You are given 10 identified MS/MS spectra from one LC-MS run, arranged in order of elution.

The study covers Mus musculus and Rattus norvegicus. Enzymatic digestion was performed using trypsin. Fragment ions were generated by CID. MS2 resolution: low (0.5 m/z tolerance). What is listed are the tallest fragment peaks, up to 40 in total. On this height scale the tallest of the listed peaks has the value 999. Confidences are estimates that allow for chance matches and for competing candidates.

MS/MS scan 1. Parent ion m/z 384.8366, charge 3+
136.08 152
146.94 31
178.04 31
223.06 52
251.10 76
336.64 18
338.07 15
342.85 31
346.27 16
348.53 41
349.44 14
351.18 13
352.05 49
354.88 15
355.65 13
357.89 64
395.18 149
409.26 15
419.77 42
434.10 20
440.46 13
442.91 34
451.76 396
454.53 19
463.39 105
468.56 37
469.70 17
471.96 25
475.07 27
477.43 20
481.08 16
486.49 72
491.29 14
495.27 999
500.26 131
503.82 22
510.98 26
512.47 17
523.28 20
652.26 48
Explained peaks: {"146.94": "y1", "523.28": "y4", "652.26": "y5", "395.18": "y6(2+)", "451.76": "y7(2+)", "495.27": "y8(2+)", "503.82": "b8(2+)", "223.06": "a2", "136.08": "imm(Y)"}
Proposed peptide: YSLHENM[Oxidation]DK
Confidence: 0.99

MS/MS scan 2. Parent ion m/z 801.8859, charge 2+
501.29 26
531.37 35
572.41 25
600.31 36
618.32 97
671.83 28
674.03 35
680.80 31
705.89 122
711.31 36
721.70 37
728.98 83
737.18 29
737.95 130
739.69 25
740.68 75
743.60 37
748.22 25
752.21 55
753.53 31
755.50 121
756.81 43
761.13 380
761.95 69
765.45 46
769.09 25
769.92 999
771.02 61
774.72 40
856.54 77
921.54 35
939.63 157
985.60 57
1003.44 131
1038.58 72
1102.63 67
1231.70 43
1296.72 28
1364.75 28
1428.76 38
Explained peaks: {"531.37": "y4", "618.32": "y5", "755.50": "y6", "856.54": "y7", "1003.44": "y8", "1102.63": "y9", "1231.70": "y10", "737.95": "y12(2+)", "501.29": "b4", "600.31": "b5", "1428.76": "b12", "728.98": "y12-18(2+)", "705.89": "b12-18(2+)", "572.41": "a5"}
Proposed peptide: KNEEVM[Oxidation]THSGLWR
Confidence: 0.99

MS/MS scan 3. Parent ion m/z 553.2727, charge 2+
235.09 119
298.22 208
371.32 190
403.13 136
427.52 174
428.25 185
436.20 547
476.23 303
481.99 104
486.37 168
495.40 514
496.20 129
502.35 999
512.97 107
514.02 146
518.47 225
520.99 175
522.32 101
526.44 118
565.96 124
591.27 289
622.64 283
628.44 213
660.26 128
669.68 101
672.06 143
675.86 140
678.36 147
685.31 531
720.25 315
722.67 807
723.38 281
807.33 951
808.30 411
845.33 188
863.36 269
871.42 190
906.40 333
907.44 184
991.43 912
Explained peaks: {"476.23": "y4", "591.27": "y5", "720.25": "y6", "807.33": "y7", "906.40": "y8", "502.35": "y9(2+)", "298.22": "b3", "808.30": "y7 13C", "907.44": "y8 13C"}
Proposed peptide: TPVSEDMLGR as its M+1 isotope
Confidence: 0.90

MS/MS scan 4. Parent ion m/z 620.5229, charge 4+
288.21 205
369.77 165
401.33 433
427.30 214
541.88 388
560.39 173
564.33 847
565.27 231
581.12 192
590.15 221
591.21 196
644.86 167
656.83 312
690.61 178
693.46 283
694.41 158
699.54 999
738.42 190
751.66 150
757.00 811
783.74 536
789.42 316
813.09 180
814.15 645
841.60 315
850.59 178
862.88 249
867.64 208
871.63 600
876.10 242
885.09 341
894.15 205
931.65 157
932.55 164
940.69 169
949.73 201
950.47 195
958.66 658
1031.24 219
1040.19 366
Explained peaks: {"288.21": "y2", "401.33": "y3", "564.33": "y4", "693.46": "y5", "867.64": "y7", "560.39": "y9(2+)", "699.54": "y11(2+)", "757.00": "y12(2+)", "814.15": "y13(2+)", "871.63": "y14(2+)", "656.83": "y16(3+)", "751.66": "y18(3+)", "789.42": "y19(3+)", "738.42": "b6", "369.77": "b6(2+)", "427.30": "b7(2+)", "541.88": "b9(2+)", "850.59": "b14(2+)", "894.15": "b15(2+)", "958.66": "b16(2+)", "1040.19": "b17(2+)", "950.47": "b8-17", "841.60": "b14-18(2+)", "885.09": "b15-18(2+)", "565.27": "y4 13C", "694.41": "y5 13C"}
Proposed peptide: INHFPEDNDYDHDSSEYLLR
Confidence: 0.99

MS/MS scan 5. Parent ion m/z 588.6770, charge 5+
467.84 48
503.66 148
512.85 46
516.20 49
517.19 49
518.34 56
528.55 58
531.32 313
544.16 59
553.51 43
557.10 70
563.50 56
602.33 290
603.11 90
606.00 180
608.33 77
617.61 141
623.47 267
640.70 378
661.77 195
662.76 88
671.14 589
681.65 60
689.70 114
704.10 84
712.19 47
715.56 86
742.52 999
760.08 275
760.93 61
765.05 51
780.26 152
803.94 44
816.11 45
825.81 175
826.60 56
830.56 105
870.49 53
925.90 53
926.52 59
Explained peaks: {"531.32": "y5", "602.33": "y6", "715.56": "y7", "830.56": "y8", "816.11": "b13(2+)", "671.14": "b16(3+)", "780.26": "b19(3+)", "742.52": "b18(3+) or b12-18(2+)"}
Proposed peptide: KNHEMLEGNERYEGYC[Carbamidomethyl]VDLAAEIAK
Confidence: 0.90

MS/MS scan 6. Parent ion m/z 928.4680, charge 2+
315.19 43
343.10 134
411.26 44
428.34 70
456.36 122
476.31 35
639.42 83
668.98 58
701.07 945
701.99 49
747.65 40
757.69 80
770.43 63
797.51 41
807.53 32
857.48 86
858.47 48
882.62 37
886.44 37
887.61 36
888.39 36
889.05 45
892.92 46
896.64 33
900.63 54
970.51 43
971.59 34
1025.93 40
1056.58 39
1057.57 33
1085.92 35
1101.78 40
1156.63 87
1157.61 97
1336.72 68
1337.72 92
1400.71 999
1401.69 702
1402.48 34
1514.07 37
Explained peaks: {"476.31": "y4", "639.42": "y5", "770.43": "y6", "857.48": "y7", "970.51": "y8", "1156.63": "y10", "1400.71": "y12", "701.07": "y12(2+)", "757.69": "y13(2+)", "343.10": "b4", "456.36": "b5", "886.44": "b9", "315.19": "a4", "428.34": "a5", "1401.69": "y12 13C"}
Proposed peptide: ITGAIPM[Oxidation]GELSMYTLSR
Confidence: 0.99

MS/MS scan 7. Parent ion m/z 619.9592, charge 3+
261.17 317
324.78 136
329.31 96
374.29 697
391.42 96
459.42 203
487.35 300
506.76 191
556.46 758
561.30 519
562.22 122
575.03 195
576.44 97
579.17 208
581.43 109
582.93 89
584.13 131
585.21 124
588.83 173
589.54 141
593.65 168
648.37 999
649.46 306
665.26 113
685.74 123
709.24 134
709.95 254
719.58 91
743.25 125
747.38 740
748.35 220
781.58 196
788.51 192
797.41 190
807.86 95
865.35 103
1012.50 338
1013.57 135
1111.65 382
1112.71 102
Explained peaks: {"561.30": "y4", "648.37": "y5", "324.78": "y5(2+)", "747.38": "y6", "374.29": "y6(2+)", "797.41": "y13(2+)", "865.35": "b7", "1012.50": "b8", "506.76": "b8(2+)", "1111.65": "b9", "556.46": "b9(2+)", "788.51": "y13-18(2+)", "562.22": "y4 13C", "748.35": "y6 13C", "1013.57": "b8 13C", "1112.71": "b9 13C"}
Proposed peptide: TYQTLEEFVVSPC[Carbamidomethyl]ER
Confidence: 0.99

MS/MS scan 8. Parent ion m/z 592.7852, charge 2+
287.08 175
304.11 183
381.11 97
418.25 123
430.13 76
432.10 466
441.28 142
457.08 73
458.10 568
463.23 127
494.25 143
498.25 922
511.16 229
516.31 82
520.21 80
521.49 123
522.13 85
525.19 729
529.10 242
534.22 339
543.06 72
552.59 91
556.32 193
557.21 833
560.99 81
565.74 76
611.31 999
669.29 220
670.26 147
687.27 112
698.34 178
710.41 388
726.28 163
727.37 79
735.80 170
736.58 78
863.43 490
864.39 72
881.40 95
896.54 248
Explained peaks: {"304.11": "y2", "441.28": "y3", "498.25": "y4", "611.31": "y5", "710.41": "y6", "896.54": "y7", "687.27": "b5", "881.40": "b7", "534.22": "b8(2+)", "457.08": "b3-18", "458.10": "b3-17", "556.32": "b4-18", "557.21": "b4-17", "669.29": "b5-18", "726.28": "b6-18", "863.43": "b7-18"}
Proposed peptide: QC[Carbamidomethyl]WVLGHWV
Confidence: 0.99

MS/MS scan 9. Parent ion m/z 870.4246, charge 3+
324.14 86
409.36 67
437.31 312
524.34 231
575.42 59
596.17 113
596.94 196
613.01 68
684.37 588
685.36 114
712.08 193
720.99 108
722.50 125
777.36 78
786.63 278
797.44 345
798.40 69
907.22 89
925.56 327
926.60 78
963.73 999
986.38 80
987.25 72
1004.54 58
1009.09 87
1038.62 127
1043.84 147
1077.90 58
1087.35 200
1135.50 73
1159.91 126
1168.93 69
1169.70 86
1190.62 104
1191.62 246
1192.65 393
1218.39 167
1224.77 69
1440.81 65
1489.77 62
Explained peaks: {"524.34": "y4", "684.37": "y5", "797.44": "y6", "925.56": "y7", "1038.62": "y8", "1169.70": "y9", "324.14": "b3", "722.50": "b7", "1224.77": "b11", "613.01": "b11(2+)", "1440.81": "b13", "720.99": "b13(2+)", "786.63": "b14(2+)", "907.22": "b16(2+)", "963.73": "b17(2+)", "1043.84": "b18(2+)", "1168.93": "b20(2+)", "1218.39": "b21(2+)", "712.08": "b13-18(2+)", "777.36": "b14-18(2+)", "409.36": "a4", "437.31": "y3 or b4", "1087.35": "b19(2+) or y18(2+)", "685.36": "y5 13C", "798.40": "y6 13C", "926.60": "y7 13C"}
Proposed peptide: IPLIPSTPEEM[Oxidation]SEMLQLC[Carbamidomethyl]SYVR
Confidence: 0.90
Lower-ranked matches: IPLIPSTPEEMSEM[Oxidation]LQLC[Carbamidomethyl]SYVR 0.05

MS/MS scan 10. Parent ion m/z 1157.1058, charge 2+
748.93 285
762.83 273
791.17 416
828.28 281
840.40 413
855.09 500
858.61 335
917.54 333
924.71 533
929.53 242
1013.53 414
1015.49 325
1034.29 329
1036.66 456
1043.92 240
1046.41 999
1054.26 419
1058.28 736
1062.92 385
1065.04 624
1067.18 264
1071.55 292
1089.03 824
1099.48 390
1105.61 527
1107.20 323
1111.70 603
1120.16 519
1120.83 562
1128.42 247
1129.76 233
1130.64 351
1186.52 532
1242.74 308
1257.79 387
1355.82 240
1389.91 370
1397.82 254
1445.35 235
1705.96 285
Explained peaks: {"858.61": "y9", "929.53": "y10", "1129.76": "y12", "1242.74": "y13", "1389.91": "y14", "924.71": "b9", "1071.55": "b10", "828.28": "b16(2+)"}
Proposed peptide: DGADIHSDLFISIAQAILGGTAK
Confidence: 0.90